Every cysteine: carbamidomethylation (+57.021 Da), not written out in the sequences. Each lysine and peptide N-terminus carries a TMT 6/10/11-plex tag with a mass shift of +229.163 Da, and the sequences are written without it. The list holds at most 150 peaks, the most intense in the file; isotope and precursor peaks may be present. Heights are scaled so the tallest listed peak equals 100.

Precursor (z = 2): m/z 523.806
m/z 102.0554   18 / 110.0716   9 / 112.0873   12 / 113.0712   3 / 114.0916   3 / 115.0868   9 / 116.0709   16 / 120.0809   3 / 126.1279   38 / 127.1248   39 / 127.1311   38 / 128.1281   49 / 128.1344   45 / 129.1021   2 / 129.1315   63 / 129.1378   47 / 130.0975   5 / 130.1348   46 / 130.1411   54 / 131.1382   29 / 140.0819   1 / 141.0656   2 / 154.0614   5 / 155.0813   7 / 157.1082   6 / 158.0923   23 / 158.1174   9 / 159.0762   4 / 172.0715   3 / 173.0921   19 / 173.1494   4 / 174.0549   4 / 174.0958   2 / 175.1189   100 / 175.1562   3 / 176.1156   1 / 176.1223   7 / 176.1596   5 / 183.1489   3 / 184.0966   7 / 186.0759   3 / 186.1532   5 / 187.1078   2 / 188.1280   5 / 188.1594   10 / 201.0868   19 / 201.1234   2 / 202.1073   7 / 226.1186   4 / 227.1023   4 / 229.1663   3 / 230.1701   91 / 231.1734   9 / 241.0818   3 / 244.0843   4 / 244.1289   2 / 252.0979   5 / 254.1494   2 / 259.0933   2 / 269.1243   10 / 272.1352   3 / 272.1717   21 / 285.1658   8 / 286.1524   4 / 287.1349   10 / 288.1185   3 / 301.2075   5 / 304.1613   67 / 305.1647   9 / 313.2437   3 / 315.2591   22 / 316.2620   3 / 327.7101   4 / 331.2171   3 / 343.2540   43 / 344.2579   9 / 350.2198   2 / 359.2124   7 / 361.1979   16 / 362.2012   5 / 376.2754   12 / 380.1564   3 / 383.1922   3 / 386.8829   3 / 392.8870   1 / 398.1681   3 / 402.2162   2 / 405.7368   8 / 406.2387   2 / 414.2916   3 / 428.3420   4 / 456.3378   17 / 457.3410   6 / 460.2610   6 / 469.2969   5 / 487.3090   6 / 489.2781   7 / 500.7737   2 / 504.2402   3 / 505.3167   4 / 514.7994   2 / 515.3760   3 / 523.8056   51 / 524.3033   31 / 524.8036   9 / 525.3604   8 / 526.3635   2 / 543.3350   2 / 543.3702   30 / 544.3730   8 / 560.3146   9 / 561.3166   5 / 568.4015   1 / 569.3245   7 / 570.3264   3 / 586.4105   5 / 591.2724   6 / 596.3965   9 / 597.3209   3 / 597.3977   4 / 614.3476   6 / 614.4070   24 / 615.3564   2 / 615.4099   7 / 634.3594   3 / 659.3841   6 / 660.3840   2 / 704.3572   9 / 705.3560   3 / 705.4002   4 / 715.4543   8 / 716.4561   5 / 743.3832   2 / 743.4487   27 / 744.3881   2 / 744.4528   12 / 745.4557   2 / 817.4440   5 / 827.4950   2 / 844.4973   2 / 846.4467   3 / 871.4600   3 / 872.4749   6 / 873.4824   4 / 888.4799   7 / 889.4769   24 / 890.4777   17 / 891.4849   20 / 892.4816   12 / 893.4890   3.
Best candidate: LLSAEER
Probability: 0.99
Runners-up: n/a
PTMs: only the fixed ones; Monoisotopic mass: 1045.5971 Da; Intensity explained: 71%; Cleavages seen: 6 of 6; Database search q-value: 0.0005; Observed mass: 1045.597 Da
Matched peaks: 175.1189 [y1], 230.1701 [whole tag], 304.1613 [y2], 129.1315 [tag reporter], 130.1411 [tag reporter], 523.8056 [precursor++], 128.1281 [tag reporter], 129.1378 [tag reporter], 130.1348 [tag reporter], 128.1344 [tag reporter], 343.2540 [b1], 127.1248 [tag reporter], 127.1311 [tag reporter], 126.1279 [tag reporter], 524.3033 [precursor++ isotope], 543.3702 [b3], 131.1382 [tag reporter], 743.4487 [b5], 614.4070 [b4], 158.0923 [y1-NH3], 315.2591 [a1], 173.0921 [internal-AE-CO], 201.0868 [internal-AE], 102.0554 [imm(E)], 456.3378 [b2], 112.0873 [imm(R-NH3)], 744.4528 [b5 isotope], 287.1349 [y2-NH3], 305.1647 [y2 isotope], 524.8036 [precursor++ 2nd isotope], 704.3572 [y6], 596.3965 [b4-H2O], 231.1734 [whole tag isotope], 344.2579 [b1 isotope], 715.4543 [a5], 544.3730 [b3 isotope], 615.4099 [b4 isotope], 176.1223 [y1 isotope], 157.1082 [y1-H2O], 457.3410 [b2 isotope], 591.2724 [y5], 716.4561 [a5 isotope], 586.4105 [a4], 597.3977 [b4-H2O isotope], 428.3420 [a2], 286.1524 [y2-H2O], 159.0762 [internal-SA], 705.3560 [y6 isotope], 241.0818 [internal-EE-H2O], 316.2620 [a1 isotope], 288.1185 [internal-SAE], 504.2402 [y4], 515.3760 [a3], 514.7994 [precursor-H2O++], 141.0656 [internal-SA-H2O], 745.4557 [b5 2nd isotope], 201.1234 [internal-LS], 174.0958 [internal-AE-CO isotope], 259.0933 [internal-EE]

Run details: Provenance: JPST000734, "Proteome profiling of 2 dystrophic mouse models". The sample originates from Mus musculus. Digestion protease: trypsin. The instrument in this experiment was Q Exactive; ions were fragmented by HCD.